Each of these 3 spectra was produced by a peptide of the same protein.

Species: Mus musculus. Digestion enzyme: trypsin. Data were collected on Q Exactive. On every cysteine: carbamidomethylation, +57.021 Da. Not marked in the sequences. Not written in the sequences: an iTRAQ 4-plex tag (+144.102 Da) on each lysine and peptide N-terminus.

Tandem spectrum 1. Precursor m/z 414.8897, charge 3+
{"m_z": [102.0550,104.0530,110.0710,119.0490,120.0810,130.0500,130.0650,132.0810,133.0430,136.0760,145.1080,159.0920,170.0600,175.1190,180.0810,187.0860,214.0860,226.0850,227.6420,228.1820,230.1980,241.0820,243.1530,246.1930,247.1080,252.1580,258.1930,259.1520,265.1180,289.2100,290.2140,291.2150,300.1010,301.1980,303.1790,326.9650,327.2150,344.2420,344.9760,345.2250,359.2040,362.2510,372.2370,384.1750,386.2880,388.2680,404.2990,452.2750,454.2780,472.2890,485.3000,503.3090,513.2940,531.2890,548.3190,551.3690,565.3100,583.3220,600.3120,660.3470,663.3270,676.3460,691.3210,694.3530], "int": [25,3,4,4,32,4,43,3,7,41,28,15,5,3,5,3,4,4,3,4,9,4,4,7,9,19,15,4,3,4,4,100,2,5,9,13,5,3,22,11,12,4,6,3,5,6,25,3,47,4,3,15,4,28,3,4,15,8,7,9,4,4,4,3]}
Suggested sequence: ISWEEYK
Conf.: 95%
Fragment matches: 102.0550: imm(E), 136.0760: imm(Y), 145.1080: cleaved tag, 159.0920: imm(W), 227.6420: y2++, 230.1980: a1, 258.1930: b1, 291.2150: y1, 327.2150: b2-H2O, 345.2250: b2, 454.2780: y2, 503.3090: a3, 513.2940: b3-H2O, 565.3100: y3-H2O, 583.3220: y3, 660.3470: b4, 694.3530: y4-H2O

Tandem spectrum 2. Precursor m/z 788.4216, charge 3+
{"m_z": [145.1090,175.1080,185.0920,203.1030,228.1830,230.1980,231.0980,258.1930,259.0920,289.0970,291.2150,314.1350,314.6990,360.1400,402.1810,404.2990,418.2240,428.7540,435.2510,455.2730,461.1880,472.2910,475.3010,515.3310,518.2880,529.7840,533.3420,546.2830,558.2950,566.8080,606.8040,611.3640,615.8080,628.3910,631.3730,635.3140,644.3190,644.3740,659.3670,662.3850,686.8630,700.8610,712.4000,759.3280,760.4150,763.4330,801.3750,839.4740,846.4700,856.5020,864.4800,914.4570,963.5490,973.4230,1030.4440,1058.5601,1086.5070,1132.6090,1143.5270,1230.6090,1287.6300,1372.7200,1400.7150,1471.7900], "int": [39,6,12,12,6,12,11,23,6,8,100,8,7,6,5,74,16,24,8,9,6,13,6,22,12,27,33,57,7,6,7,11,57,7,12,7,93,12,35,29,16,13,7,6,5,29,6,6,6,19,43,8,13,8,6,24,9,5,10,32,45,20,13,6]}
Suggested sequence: IVDRIDSDGDGLVTTEELK
Conf.: 99%
Fragment matches: 145.1090: cleaved tag, 175.1080: internal TT-CO, 185.0920: internal TT-H2O, 203.1030: internal TT, 230.1980: a1, 231.0980: internal TE, 258.1930: b1, 259.0920: internal EE, 291.2150: y1, 314.6990: b4++, 360.1400: internal TEE, 404.2990: y2, 428.7540: b6++, 461.1880: internal TTEE, 472.2910: b3, 515.3310: y3-H2O, 529.7840: b8++, 533.3420: y3, 558.2950: b9++, 606.8040: b10-H2O++, 611.3640: b4-NH3, 615.8080: b10++, 628.3910: b4, 635.3140: b11-H2O++, 644.3190: b11++, 644.3740: y4-H2O, 662.3850: y4, 700.8610: b12++, 763.4330: y5, 839.4740: b6-NH3, 846.4700: y6-H2O, 856.5020: b6, 864.4800: y6, 963.5490: y7, 1058.5601: b8, 1230.6090: b10, 1287.6300: b11, 1372.7200: a12, 1400.7150: b12

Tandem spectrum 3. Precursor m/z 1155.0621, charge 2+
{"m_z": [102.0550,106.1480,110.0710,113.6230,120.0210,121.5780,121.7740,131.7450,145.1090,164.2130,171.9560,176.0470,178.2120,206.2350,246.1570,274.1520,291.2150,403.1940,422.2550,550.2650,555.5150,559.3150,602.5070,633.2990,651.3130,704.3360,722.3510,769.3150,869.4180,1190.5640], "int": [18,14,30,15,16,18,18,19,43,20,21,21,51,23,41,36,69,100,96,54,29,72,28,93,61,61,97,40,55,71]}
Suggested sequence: EEFTAFLHPEEFEHMK
Conf.: 99%
Fragment matches: 102.0550: imm(E), 110.0710: imm(H), 145.1090: cleaved tag, 246.1570: a1, 274.1520: b1, 291.2150: y1, 403.1940: b2, 422.2550: y2, 550.2650: b3, 559.3150: y3, 633.2990: b4-H2O, 651.3130: b4, 704.3360: b5-H2O, 722.3510: b5, 769.3150: internal PEEFEH, 869.4180: b6, 1190.5640: y8

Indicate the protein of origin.
Reticulocalbin-1 (Rcn1, Q05186).

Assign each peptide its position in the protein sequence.
IVDRIDSDGDGLVTTEELK (81-99), ISWEEYK (129-135), EEFTAFLHPEEFEHMK (183-198).

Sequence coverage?
42 of 325 residues (13%).